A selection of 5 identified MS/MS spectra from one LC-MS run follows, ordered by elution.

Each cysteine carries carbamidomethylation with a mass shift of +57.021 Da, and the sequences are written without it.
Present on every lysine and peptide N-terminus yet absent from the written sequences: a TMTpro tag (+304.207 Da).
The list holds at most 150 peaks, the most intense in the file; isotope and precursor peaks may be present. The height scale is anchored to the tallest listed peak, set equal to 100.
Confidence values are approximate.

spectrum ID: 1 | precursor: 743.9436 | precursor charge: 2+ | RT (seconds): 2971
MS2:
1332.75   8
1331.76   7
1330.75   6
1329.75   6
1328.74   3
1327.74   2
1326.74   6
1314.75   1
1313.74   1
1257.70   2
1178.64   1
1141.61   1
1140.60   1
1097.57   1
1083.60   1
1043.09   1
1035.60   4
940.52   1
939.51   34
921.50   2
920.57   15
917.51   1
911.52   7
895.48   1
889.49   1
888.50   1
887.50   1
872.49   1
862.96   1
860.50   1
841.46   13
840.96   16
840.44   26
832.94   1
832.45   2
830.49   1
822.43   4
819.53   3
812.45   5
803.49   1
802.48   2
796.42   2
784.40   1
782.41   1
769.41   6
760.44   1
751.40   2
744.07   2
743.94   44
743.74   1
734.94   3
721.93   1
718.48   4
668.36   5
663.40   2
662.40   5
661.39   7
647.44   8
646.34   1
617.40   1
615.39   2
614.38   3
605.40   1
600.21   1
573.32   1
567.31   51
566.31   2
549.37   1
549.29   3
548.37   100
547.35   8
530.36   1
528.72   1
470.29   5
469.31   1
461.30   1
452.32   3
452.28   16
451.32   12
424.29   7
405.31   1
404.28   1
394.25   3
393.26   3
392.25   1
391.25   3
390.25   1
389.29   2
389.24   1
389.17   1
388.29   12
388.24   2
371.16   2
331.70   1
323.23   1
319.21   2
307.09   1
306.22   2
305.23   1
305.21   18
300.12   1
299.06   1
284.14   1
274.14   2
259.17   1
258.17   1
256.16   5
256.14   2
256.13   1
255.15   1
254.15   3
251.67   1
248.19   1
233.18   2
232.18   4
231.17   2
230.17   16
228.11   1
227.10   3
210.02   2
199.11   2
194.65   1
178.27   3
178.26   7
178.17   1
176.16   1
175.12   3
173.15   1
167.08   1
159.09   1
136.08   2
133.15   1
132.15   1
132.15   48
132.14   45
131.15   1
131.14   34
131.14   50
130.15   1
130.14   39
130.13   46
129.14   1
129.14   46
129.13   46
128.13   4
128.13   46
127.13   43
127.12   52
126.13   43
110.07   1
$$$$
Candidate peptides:
1. FN[Deamidated]TTAVPK, probability 99%
Modifications: deamidation on N2
Molecular formula: C56[13C]14H113N11[15N]4O19
Precursor mass error: +2.6 ppm
Backbone bonds with an ion: 7 of 7
Organism: Mus musculus
Stretches of unproven order: none
Marked peaks: 126.13 reporter, 127.12 reporter, 127.13 reporter, 128.13 reporter, 128.13 reporter, 129.13 reporter, 129.14 reporter, 129.14 reporter, 130.13 reporter, 130.14 reporter, 130.15 reporter, 131.14 reporter, 131.14 reporter, 131.15 reporter, 132.14 reporter, 132.15 reporter, 132.15 reporter, 133.15 reporter, 256.13 int(TTA-H2O), 274.14 int(TTA), 305.21 tag ion, 306.22 tag ion isotope, 389.17 int(N[Deamidated]TTA), 424.29 a1, 451.32 y1, 452.28 b1, 452.32 y1 isotope, 530.36 y2-H2O, 548.37 y2, 567.31 b2, 647.44 y3, 668.36 b3, 718.48 y4, 734.94 precursor-H2O 2+, 743.94 precursor 2+, 751.40 b4-H2O, 769.41 b4, 812.45 a5, 819.53 y5, 822.43 b5-H2O, 840.44 b5, 911.52 a6, 920.57 y6, 921.50 b6-H2O, 939.51 b6, 940.52 b6 isotope, 1035.60 y7

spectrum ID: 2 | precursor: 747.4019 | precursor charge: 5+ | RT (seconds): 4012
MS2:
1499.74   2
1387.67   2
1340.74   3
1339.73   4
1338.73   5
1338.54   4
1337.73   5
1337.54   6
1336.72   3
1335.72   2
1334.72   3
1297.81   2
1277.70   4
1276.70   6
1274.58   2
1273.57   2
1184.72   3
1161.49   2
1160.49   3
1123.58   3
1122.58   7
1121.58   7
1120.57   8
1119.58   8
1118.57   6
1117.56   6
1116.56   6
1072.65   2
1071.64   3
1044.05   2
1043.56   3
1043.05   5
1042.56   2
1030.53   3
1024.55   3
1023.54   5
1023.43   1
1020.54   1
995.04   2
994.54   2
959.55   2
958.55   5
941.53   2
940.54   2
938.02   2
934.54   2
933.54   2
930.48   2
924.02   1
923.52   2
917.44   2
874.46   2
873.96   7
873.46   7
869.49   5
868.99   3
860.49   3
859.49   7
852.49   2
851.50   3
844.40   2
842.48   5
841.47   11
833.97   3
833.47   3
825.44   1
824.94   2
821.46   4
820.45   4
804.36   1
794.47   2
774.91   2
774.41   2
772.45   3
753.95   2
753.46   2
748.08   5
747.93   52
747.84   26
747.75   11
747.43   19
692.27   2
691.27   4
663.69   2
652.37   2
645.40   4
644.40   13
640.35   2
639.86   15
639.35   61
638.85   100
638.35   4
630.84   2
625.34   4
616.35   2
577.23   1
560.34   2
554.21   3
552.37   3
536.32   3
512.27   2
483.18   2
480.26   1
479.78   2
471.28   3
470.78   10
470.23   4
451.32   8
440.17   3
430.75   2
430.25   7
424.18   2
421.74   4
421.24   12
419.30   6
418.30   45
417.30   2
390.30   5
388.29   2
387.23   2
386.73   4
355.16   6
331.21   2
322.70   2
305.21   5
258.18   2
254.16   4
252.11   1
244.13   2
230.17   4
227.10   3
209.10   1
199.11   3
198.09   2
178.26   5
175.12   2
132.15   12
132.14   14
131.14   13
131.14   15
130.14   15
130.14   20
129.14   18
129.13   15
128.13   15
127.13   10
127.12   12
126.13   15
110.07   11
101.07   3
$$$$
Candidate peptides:
1. IPEQSVLLLHACAHNPTGVDPRPEQW[Dioxidation]K, probability 85%
Modifications: dioxidation on W26
Molecular formula: C153[13C]14H264N42[15N]4O48S
Precursor mass error: +0.8 ppm
Backbone bonds with an ion: 18 of 26
Organism: Mus musculus
Stretches of unproven order: P2-E3, H10-A11, G18-D20, P21-R22, P23-W26
Marked peaks: 101.07 imm. Q, 110.07 imm. H, 126.13 reporter, 127.12 reporter, 127.13 reporter, 128.13 reporter, 129.13 reporter, 129.14 reporter, 130.14 reporter, 130.14 reporter, 131.14 reporter, 131.14 reporter, 132.14 reporter, 132.15 reporter, 199.11 int(PT), 209.10 int(HA), 227.10 int(PE), 252.11 int(HN), 254.16 int(PR), 305.21 tag ion, 355.16 int(PEQ), 390.30 a1, 418.30 b1, 419.30 b1 isotope, 440.17 int(HACA), 451.32 y1, 470.23 int(PTGVD), 480.26 int(PRPE), 483.18 int(CAHN), 512.27 y5 2+, 625.34 b14 3+, 638.85 y7 2+, 639.35 y7 2+ isotope, 639.86 y7 2+ 2nd isotope, 640.35 y7 2+ 3rd isotope, 644.40 b3, 645.40 b3 isotope, 652.37 y2-NH3, 753.46 b11 2+, 753.95 b11 2+ isotope, 772.45 b4, 774.41 y10 2+, 774.91 y10 2+ isotope, 824.94 y11 2+, 825.44 y11 2+ isotope, 833.47 b12 2+, 833.97 b12 2+ isotope, 841.47 b5-H2O, 842.48 b5-H2O isotope, 859.49 b5, 860.49 b5 isotope, 868.99 b13 2+, 869.49 b13 2+ isotope, 873.46 y12 2+, 873.96 y12 2+ isotope, 874.46 y12 2+ 2nd isotope, 930.48 y13 2+, 940.54 b6-H2O, 958.55 b6, 959.55 b6 isotope, 994.54 b15 2+, 995.04 b15 2+ isotope, 1023.54 y5, 1024.55 y5 isotope, 1030.53 y24 3+, 1071.64 b7, 1072.65 b7 isotope, 1184.72 b8, 1276.70 y7, 1277.70 y7 isotope, 1297.81 b9

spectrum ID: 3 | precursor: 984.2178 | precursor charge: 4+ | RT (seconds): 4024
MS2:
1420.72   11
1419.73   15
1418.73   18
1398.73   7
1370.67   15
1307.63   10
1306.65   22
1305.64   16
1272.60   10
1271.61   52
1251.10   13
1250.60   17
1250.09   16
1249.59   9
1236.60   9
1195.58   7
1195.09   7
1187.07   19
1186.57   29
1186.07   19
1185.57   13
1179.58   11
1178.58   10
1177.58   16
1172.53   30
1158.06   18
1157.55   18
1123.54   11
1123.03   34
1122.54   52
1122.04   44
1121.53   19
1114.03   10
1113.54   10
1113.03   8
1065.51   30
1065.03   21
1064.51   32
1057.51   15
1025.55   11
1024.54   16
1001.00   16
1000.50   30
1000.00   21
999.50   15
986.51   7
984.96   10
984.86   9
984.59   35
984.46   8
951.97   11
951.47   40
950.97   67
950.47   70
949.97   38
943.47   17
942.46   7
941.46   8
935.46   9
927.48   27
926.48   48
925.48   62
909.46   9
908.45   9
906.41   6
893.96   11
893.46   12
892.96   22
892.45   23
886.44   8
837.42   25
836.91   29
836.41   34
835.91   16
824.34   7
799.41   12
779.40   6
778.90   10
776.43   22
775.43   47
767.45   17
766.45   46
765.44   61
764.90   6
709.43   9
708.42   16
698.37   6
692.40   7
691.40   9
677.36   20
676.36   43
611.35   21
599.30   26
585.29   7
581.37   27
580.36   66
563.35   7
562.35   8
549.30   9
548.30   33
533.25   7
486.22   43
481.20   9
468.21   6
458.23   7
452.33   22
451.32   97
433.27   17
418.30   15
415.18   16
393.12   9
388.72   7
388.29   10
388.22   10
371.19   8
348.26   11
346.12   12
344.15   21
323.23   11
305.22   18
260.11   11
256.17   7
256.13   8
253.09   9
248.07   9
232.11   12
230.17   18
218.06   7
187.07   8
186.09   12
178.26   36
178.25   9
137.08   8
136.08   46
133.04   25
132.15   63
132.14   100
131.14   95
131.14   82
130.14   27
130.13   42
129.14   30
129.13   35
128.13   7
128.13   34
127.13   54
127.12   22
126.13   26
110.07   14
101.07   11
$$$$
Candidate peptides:
1. QDGAVCELQIHDLDVEDAGQYSCVCGQEK at M+2, probability 98%
Modifications: only the fixed ones
Molecular formula: C151[13C]14H261N41[15N]4O59S3
Backbone bonds with an ion: 23 of 28
Organism: Mus musculus
Stretches of unproven order: G3-A4, H11-D12, E16-D17, A18-G19, S22-C23
Marked peaks: 101.07 imm. Q, 110.07 imm. H, 126.13 reporter, 127.12 reporter, 127.13 reporter, 128.13 reporter, 128.13 reporter, 129.13 reporter, 129.14 reporter, 130.13 reporter, 130.14 reporter, 131.14 reporter, 131.14 reporter, 132.14 reporter, 132.15 reporter, 133.04 imm. C(cam), 136.08 imm. Y, 137.08 imm. Y isotope, 186.09 int(GQ), 187.07 int(DA), 218.06 int(CG), 232.11 int(VC-CO), 248.07 int(SC), 253.09 int(HD), 260.11 int(VC), 305.22 tag ion, 344.15 int(DLD), 346.12 int(CGQ), 371.19 int(ELQ), 415.18 int(VEDA), 433.27 b1, 451.32 y1, 452.33 y1 isotope, 481.20 int(HDLD), 548.30 b2, 549.30 b2 isotope, 562.35 y2-H2O, 563.35 y2-H2O isotope, 580.36 y2, 581.37 y2 isotope, 676.36 b4, 677.36 b4 isotope, 691.40 y3-NH3, 692.40 y3-NH3 isotope, 708.42 y3, 709.43 y3 isotope, 765.44 y4, 766.45 y4 isotope, 767.45 y4 2nd isotope, 775.43 b5, 776.43 b5 isotope, 835.91 b12 2+, 836.41 b12 2+ isotope, 836.91 b12 2+ 2nd isotope, 837.42 b12 2+ 3rd isotope, 892.45 b13 2+, 892.96 b13 2+ isotope, 893.46 b13 2+ 2nd isotope, 893.96 b13 2+ 3rd isotope, 908.45 y5-NH3, 909.46 y5-NH3 isotope, 925.48 y5, 926.48 y5 isotope, 927.48 y5 2nd isotope, 935.46 b6, 941.46 b14-NH3 2+, 949.97 b14 2+, 950.47 b14 2+ isotope, 950.97 b14 2+ 2nd isotope, 951.47 b14 2+ 3rd isotope, 999.50 b15 2+, 1000.00 b15 2+ isotope, 1000.50 b15 2+ 2nd isotope, 1001.00 b15 2+ 3rd isotope, 1024.54 y6, 1025.55 y6 isotope, 1064.51 b7, 1065.51 b7 isotope, 1113.03 b17-NH3 2+, 1113.54 b17-NH3 2+ isotope, 1114.03 b17-NH3 2+ 2nd isotope, 1121.53 b17 2+, 1122.04 b17 2+ isotope, 1122.54 b17 2+ 2nd isotope, 1123.03 b17 2+ 3rd isotope, 1177.58 b8, 1178.58 b8 isotope, 1179.58 b8 2nd isotope, 1185.57 b19 2+, 1186.07 b19 2+ isotope, 1186.57 b19 2+ 2nd isotope, 1187.07 b19 2+ 3rd isotope, 1249.59 b20 2+, 1250.09 b20 2+ isotope, 1250.60 b20 2+ 2nd isotope, 1251.10 b20 2+ 3rd isotope, 1271.61 y8, 1305.64 b9, 1306.65 b9 isotope, 1418.73 b10, 1419.73 b10 isotope, 1420.72 b10 2nd isotope

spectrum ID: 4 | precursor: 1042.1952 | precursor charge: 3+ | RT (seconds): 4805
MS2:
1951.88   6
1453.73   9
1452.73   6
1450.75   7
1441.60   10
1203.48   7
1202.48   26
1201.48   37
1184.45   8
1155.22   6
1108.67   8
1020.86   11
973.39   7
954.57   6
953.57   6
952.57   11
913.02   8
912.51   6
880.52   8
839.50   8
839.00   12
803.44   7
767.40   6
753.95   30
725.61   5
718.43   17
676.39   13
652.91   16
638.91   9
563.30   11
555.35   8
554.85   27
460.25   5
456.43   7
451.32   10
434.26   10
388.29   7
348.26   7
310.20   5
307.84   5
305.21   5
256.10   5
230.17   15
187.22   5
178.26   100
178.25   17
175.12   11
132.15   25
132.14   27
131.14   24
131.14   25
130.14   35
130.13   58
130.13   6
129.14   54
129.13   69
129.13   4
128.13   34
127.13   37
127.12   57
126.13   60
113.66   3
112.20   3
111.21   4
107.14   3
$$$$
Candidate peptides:
1. EEIKPVMALGM[Oxidation]VPMCSYQMER at M+1, probability 99%
Modifications: oxidation on M11
Molecular formula: C122[13C]14H225N29[15N]4O39S5
Backbone bonds with an ion: 12 of 20
Organism: Mus musculus
Stretches of unproven order: P5-V6, L9-G10, P13-M14, C15-E20
Marked peaks: 126.13 reporter, 127.12 reporter, 127.13 reporter, 128.13 reporter, 129.13 reporter, 129.13 reporter, 129.14 reporter, 130.13 reporter, 130.13 reporter, 130.14 reporter, 131.14 reporter, 131.14 reporter, 132.14 reporter, 132.15 reporter, 175.12 y1, 305.21 tag ion, 434.26 b1, 554.85 b4 2+, 555.35 b4 2+ isotope, 563.30 b2, 652.91 b6 2+, 676.39 b3, 718.43 b7 2+, 753.95 b8 2+, 839.00 b10 2+, 839.50 b10 2+ isotope, 912.51 b11 2+, 913.02 b11 2+ isotope, 973.39 y7, 1108.67 b4, 1184.45 y9-NH3, 1201.48 y9, 1202.48 y9 isotope, 1203.48 y9 2nd isotope, 1951.88 y17-CH4SO

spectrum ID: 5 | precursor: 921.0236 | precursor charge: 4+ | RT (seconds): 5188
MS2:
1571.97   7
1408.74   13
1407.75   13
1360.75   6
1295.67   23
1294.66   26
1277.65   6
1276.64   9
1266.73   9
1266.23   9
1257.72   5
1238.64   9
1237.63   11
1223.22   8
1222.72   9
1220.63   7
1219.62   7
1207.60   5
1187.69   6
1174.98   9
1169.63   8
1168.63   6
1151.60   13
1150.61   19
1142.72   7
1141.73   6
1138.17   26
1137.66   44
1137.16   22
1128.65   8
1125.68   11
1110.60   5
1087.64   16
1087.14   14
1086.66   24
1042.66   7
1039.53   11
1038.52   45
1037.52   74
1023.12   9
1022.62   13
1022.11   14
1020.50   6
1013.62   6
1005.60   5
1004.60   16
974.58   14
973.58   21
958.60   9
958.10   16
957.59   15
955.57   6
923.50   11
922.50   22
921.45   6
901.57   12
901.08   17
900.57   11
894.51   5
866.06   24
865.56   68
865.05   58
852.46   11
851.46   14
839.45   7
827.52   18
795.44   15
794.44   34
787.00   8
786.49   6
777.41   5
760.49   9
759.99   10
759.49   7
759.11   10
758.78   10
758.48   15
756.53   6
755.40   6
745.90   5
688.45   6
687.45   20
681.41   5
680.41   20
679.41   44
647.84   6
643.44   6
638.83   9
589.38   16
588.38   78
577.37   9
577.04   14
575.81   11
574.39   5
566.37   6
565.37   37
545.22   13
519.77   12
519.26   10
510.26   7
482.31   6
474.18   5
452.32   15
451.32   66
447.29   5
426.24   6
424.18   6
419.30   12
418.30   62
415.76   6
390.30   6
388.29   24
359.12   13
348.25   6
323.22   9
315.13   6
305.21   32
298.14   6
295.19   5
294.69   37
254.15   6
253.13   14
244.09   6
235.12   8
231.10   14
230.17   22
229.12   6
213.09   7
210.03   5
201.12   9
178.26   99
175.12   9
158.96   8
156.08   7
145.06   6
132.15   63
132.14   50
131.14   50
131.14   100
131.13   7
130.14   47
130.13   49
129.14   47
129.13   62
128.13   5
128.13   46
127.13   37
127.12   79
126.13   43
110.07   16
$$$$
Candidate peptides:
1. IFNN[Deamidated]GADLSGITEENAPLKLSQAVHK at M+1, probability 90%
Modifications: deamidation on N4
Molecular formula: C145[13C]21H270N36[15N]6O50
Backbone bonds with an ion: 21 of 25
Stretches of unproven order: A6-D7, T12-E13, P17-L18, S21-Q22
Marked peaks: 110.07 imm. H, 126.13 reporter, 127.12 reporter, 127.13 reporter, 128.13 reporter, 128.13 reporter, 129.13 reporter, 129.14 reporter, 130.13 reporter, 130.14 reporter, 131.13 reporter, 131.14 reporter, 131.14 reporter, 132.14 reporter, 132.15 reporter, 145.06 int(SG), 201.12 int(LS), 213.09 int(TE-H2O), 229.12 int(DL), 231.10 int(TE), 244.09 int(EN), 294.69 y2 2+, 295.19 y2 2+ isotope, 305.21 tag ion, 315.13 int(ENA), 359.12 int(N[Deamidated]GAD), 390.30 a1, 418.30 b1, 419.30 b1 isotope, 451.32 y1, 452.32 y1 isotope, 474.18 int(TEEN), 565.37 b2, 566.37 b2 isotope, 577.04 y10 3+, 577.37 y10 3+ isotope, 588.38 y2, 589.38 y2 isotope, 643.44 int(PLK), 679.41 b3, 680.41 b3 isotope, 681.41 b3 2nd isotope, 687.45 y3, 688.45 y3 isotope, 756.53 int(PLKL), 758.48 y4, 759.49 y4 isotope, 759.99 y8 2+, 760.49 y8 2+ isotope, 777.41 b4-NH3, 794.44 b4, 795.44 b4 isotope, 851.46 b5, 852.46 b5 isotope, 865.05 y10 2+, 865.56 y10 2+ isotope, 866.06 y10 2+ 2nd isotope, 900.57 y11 2+, 955.57 y6-H2O, 957.59 y12 2+, 958.10 y12 2+ isotope, 958.60 y12 2+ 2nd isotope, 973.58 y6, 974.58 y6 isotope, 1020.50 b7-NH3, 1022.11 y13 2+, 1022.62 y13 2+ isotope, 1023.12 y13 2+ 2nd isotope, 1037.52 b7, 1038.52 b7 isotope, 1039.53 b7 2nd isotope, 1086.66 y7, 1128.65 y15-NH3 2+, 1137.16 y15 2+, 1137.66 y15 2+ isotope, 1138.17 y15 2+ 2nd isotope, 1150.61 b8, 1219.62 b9-H2O, 1220.63 b9-H2O isotope, 1237.63 b9, 1238.64 b9 isotope, 1276.64 b10-H2O, 1277.65 b10-H2O isotope, 1294.66 b10, 1295.67 b10 isotope, 1407.75 b11, 1408.74 b11 isotope

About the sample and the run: The sample was obtained from Mus musculus. The enzyme used for digestion was trypsin. How were the spectra acquired? On Orbitrap Fusion Lumos, using HCD.